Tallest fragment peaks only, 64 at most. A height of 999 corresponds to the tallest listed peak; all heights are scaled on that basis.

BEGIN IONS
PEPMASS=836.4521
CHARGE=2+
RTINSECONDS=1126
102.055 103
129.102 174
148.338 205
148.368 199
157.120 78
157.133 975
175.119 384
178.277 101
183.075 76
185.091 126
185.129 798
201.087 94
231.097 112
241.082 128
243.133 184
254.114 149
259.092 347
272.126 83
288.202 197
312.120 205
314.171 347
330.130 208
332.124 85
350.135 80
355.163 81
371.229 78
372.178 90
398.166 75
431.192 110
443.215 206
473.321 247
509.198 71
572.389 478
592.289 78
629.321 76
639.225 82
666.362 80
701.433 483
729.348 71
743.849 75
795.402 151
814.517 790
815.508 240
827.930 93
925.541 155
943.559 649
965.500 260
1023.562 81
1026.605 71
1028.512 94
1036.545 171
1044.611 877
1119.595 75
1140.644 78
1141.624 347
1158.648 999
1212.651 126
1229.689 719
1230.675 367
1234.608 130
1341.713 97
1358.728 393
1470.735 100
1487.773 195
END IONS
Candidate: ALEEANTELEVK(cam)IR
P(correct): 90%
Modifications: carbamidomethylation on K12 | Molecular formula: C71H122N20O26 | Calculated monoisotopic mass: 1670.8839 Da | Backbone bonds with an ion: 12 of 13 | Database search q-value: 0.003 | Taxon: Homo sapiens
What each peak is: [(102.055, "Imm-E"), (157.133, "a2+"), (175.119, "y1+"), (183.075, "internal-EA-H2O"), (185.129, "b2+"), (201.087, "internal-EA"), (231.097, "internal-TE"), (241.082, "internal-EE-H2O"), (243.133, "internal-LE"), (259.092, "internal-EE"), (288.202, "y2+"), (312.120, "internal-EEA-H2O"), (314.171, "b3+"), (330.130, "internal-EEA"), (372.178, "internal-LEE"), (443.215, "b4+"), (473.321, "y3+"), (572.389, "y4+"), (701.433, "y5+"), (729.348, "b7+"), (814.517, "y6+"), (827.930, "p-NH3++"), (925.541, "y7-H2O+"), (943.559, "y7+"), (1026.605, "y8-H2O+"), (1044.611, "y8+"), (1140.644, "y9-H2O+"), (1141.624, "y9-NH3+"), (1158.648, "y9+"), (1212.651, "y10-NH3+"), (1229.689, "y10+"), (1341.713, "y11-NH3+"), (1358.728, "y11+"), (1470.735, "y12-NH3+"), (1487.773, "y12+")]

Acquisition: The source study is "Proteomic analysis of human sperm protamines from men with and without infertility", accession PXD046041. Taxonomy: Homo sapiens. The study assesses protamine isoforms and post-translational modifications in human sperm to find how they differ in infertile men with reduced sperm motility or low sperm count. Sperm from fertile normozoospermic men, infertile asthenozoospermic men and infertile oligoasthenoteratozoospermic men were analysed by top-down and bottom-up LC-MS. These bottom-up runs digest gel-isolated protamine bands with trypsin, chymotrypsin or elastase. Conditions of this sample: material: sperm; extract: acid-extracted protamines, gel bands of protamine 1 and 2. The enzyme used for digestion was trypsin. Spectrometer: Orbitrap Fusion Lumos.